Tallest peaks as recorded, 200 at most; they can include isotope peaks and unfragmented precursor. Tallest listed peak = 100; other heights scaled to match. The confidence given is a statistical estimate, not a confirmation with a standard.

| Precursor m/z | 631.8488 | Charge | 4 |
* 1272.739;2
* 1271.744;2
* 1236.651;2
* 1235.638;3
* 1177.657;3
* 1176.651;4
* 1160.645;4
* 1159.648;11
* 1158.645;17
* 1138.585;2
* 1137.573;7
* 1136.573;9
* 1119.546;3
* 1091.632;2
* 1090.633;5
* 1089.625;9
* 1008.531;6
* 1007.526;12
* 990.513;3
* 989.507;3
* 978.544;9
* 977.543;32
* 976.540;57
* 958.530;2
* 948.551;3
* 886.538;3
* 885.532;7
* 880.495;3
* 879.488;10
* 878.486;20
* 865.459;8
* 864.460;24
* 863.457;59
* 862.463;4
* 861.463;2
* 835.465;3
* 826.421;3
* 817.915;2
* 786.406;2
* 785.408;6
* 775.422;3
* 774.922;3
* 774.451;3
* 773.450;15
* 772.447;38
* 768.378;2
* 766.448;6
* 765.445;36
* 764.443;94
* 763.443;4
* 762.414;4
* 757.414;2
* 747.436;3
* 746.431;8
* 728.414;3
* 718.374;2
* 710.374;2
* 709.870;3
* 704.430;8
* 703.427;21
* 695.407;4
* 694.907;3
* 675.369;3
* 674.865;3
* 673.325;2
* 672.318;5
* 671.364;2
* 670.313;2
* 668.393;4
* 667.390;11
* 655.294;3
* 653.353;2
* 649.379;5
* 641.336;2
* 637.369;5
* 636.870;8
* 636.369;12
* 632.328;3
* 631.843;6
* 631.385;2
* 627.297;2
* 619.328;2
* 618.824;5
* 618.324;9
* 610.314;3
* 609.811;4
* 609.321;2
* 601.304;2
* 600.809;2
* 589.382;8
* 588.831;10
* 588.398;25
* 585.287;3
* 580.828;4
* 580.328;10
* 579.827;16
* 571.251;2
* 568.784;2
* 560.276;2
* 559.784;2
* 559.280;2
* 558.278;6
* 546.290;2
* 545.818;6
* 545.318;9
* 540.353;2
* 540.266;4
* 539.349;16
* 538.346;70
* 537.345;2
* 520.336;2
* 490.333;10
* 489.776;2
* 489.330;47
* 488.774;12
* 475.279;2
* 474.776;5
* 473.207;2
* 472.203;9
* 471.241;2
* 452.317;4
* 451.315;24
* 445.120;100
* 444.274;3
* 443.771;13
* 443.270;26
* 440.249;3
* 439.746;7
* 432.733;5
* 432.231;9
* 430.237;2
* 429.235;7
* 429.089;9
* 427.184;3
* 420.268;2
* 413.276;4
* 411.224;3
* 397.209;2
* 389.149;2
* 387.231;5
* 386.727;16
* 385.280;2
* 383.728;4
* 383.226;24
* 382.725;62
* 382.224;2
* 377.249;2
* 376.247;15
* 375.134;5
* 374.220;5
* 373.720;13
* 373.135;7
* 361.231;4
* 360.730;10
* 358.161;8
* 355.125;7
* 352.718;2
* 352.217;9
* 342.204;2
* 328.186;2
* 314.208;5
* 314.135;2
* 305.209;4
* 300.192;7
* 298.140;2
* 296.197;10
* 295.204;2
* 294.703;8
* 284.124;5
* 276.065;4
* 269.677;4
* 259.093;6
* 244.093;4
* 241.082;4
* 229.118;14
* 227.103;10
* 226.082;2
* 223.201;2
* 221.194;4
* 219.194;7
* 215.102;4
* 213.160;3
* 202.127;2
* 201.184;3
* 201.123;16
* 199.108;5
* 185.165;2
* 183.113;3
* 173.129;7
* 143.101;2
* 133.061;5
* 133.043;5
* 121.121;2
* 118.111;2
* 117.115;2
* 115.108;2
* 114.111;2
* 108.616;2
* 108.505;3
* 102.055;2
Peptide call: [+304.2054]-AIVDC[+57.0215]IISIVEENPESK[+304.2054] 0.99
Calculated mass: 2523.3716 Da; Error: -2.2 ppm; Cleavages seen: 16 of 16; Precursor neutral mass: 2523.366 Da; Residues whose order the peaks leave open: none
Labelled peaks:
102.055	imm(E)
114.111	reporter
115.108	reporter
117.115	reporter
118.111	reporter
121.121	reporter
133.043	imm(C(cam))
173.129	int. IS-CO
183.113	int. IS-H2O
185.165	int. IV-CO
199.108	int. PE-CO
201.123	int. IS
202.127	int. IS isotope
213.160	int. IV
215.102	int. VD
226.082	int. EN-H2O
227.103	int. PE
229.118	int. VE
241.082	int. EE-H2O
244.093	int. EN
259.093	int. EE
269.677	y(2) 2+
276.065	int. DC[+57.0215]
296.197	int. IIS-H2O
300.192	int. SIV
305.209	tag ion
314.135	int. PES
314.208	int. IIS
328.186	int. IVD
342.204	int. IVE
355.125	int. EEN-H2O
358.161	int. VEE
373.135	int. EEN
373.720	y(4)-H2O 2+
374.220	y(4)-H2O 2+ isotope
375.134	int. VDC[+57.0215]
376.247	b(1)
377.249	b(1) isotope
382.725	y(4) 2+
383.226	y(4) 2+ isotope
383.728	y(4) 2+ 2nd isotope
389.149	int. DC[+57.0215]I
413.276	int. ISIV
429.235	int. SIVE
430.237	int. SIVE isotope
439.746	y(5) 2+
440.249	y(5) 2+ isotope
451.315	y(1)
452.317	y(1) isotope
471.241	int. IVEE
472.203	int. VEEN
473.207	int. VEEN isotope
489.330	b(2)
490.333	b(2) isotope
520.336	y(2)-H2O
538.346	y(2)
539.349	y(2) isotope
540.353	y(2) 2nd isotope
560.276	y(7)-NH3 2+
568.784	y(7) 2+
588.398	b(3)
609.321	y(8)-H2O 2+
609.811	y(8)-NH3 2+
610.314	y(8)-NH3 2+ isotope
618.324	y(8) 2+
618.824	y(8) 2+ isotope
619.328	y(8) 2+ 2nd isotope
631.843	parent 4+
649.379	y(3)-H2O
667.390	y(3)
668.393	y(3) isotope
674.865	y(9) 2+
675.369	y(9) 2+ isotope
703.427	b(4)
704.430	b(4) isotope
709.870	y(10)-NH3 2+
710.374	y(10)-NH3 2+ isotope
718.374	y(10) 2+
746.431	y(4)-H2O
747.436	y(4)-H2O isotope
764.443	y(4)
765.445	y(4) isotope
766.448	y(4) 2nd isotope
774.922	y(11) 2+
775.422	y(11) 2+ isotope
835.465	a(5)
861.463	y(5)-NH3
863.457	b(5)
864.460	b(5) isotope
865.459	b(5) 2nd isotope
878.486	y(5)
879.488	y(5) isotope
880.495	y(5) 2nd isotope
948.551	a(6)
958.530	b(6)-H2O
976.540	b(6)
977.543	b(6) isotope
978.544	b(6) 2nd isotope
1007.526	y(6)
1008.531	y(6) isotope
1089.625	b(7)
1090.633	b(7) isotope
1091.632	b(7) 2nd isotope
1119.546	y(7)-NH3
1136.573	y(7)
1137.573	y(7) isotope
1138.585	y(7) 2nd isotope
1158.645	b(8)-H2O
1159.648	b(8)-H2O isotope
1160.645	b(8)-H2O 2nd isotope
1176.651	b(8)
1177.657	b(8) isotope
1235.638	y(8)
1236.651	y(8) isotope

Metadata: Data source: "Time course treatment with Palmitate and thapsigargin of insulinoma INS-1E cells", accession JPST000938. The origin of the sample is Rattus rattus. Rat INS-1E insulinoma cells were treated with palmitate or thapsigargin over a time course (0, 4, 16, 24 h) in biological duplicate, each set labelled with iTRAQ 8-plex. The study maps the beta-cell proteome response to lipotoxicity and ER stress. Experimental condition: material: INS-1E insulinoma cells; strain: INS-1E. The peptides result from digestion with trypsin. Fragmentation: HCD; instrument: LTQ Orbitrap Velos.